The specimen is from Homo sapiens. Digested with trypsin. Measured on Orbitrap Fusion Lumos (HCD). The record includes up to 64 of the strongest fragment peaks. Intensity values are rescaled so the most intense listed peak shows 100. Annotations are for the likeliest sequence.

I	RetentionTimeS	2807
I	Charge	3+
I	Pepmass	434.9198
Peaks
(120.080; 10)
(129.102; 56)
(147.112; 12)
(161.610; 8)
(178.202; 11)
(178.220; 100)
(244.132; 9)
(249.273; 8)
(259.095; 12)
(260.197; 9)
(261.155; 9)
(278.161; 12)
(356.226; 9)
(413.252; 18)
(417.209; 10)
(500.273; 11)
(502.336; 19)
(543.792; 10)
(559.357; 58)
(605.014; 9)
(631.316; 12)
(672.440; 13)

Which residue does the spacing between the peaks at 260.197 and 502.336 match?
The separation is 242.139, consistent with lysine (K) with a diglycine remnant of ubiquitin at residue mass 242.138.

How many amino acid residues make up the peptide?
Length: 10 residues.

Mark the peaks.
147.11 is y1 +K | 260.20 is y2 +L | 502.34 is y3 +K(gg) | 559.36 is y4 +G | 672.44 is y5 +L | 500.27 is b4 | 631.32 is b5 +M | 129.10 is y1-H2O | 413.25 is int(LGK(gg))

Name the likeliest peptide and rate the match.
{"LKEEMLGK(gg)LK": "very strong"}